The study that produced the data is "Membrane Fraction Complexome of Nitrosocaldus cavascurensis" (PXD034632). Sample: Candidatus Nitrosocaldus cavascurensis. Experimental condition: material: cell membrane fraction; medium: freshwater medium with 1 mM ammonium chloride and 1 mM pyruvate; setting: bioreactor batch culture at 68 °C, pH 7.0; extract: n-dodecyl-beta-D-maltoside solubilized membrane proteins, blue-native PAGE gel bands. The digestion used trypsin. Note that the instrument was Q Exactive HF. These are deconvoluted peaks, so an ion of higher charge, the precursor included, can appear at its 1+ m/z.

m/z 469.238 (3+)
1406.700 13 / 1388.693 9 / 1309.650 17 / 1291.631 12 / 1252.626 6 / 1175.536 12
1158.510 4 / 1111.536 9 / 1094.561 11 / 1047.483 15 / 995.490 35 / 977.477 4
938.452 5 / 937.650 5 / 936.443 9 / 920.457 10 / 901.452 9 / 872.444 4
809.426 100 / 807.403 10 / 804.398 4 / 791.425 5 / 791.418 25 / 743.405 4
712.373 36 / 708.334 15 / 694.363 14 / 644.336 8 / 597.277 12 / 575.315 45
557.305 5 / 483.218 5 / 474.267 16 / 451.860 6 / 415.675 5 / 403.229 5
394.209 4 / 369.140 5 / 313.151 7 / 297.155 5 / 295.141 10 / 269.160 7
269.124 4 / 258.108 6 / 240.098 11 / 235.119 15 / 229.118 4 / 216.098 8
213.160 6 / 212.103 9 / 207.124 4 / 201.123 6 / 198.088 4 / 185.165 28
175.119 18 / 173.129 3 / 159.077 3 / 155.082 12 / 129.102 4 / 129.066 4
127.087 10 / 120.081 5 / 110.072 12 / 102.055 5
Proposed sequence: LVEQEVEEM[Oxidation]KR, probability 99%
Share of listed intensity explained: 21%; Protein match: Uncharacterized protein (NCAV_0976, A0A2K5AR74); Residues: 10-20; Observed mass: 1404.692 Da; Order not shown by the fragments: L1-V2, E3-Q4, E7-K10
Annotation:
1406.700 13 "?" / 1388.693 9 "?" / 1309.650 17 "?" / 1291.631 12 "?" / 1252.626 6 "?" / 1175.536 12 "y(9)-H2O+"
1158.510 4 "?" / 1111.536 9 "?" / 1094.561 11 "?" / 1047.483 15 "y(8)-NH3+" / 995.490 35 "?" / 977.477 4 "?"
938.452 5 "b(8)-H2O+" / 937.650 5 "?" / 936.443 9 "y(7)+" / 920.457 10 "?" / 901.452 9 "?" / 872.444 4 "y(7)-CH4SO+"
809.426 100 "?" / 807.403 10 "y(6)+" / 804.398 4 "?" / 791.425 5 "?" / 791.418 25 "?" / 743.405 4 "y(6)-CH4SO+"
712.373 36 "?" / 708.334 15 "y(5)+" / 694.363 14 "?" / 644.336 8 "y(5)-CH4SO+" / 597.277 12 "y(9)++" / 575.315 45 "?"
557.305 5 "?" / 483.218 5 "?" / 474.267 16 "?" / 451.860 6 "?" / 415.675 5 "?" / 403.229 5 "?"
394.209 4 "?" / 369.140 5 "?" / 313.151 7 "?" / 297.155 5 "?" / 295.141 10 "?" / 269.160 7 "?"
269.124 4 "?" / 258.108 6 "?" / 240.098 11 "?" / 235.119 15 "?" / 229.118 4 "?" / 216.098 8 "?"
213.160 6 "b(2)+" / 212.103 9 "?" / 207.124 4 "?" / 201.123 6 "?" / 198.088 4 "?" / 185.165 28 "a(2)+"
175.119 18 "y(1)+" / 173.129 3 "?" / 159.077 3 "?" / 155.082 12 "?" / 129.102 4 "?" / 129.066 4 "?"
127.087 10 "?" / 120.081 5 "?" / 110.072 12 "?" / 102.055 5 "Imm-E"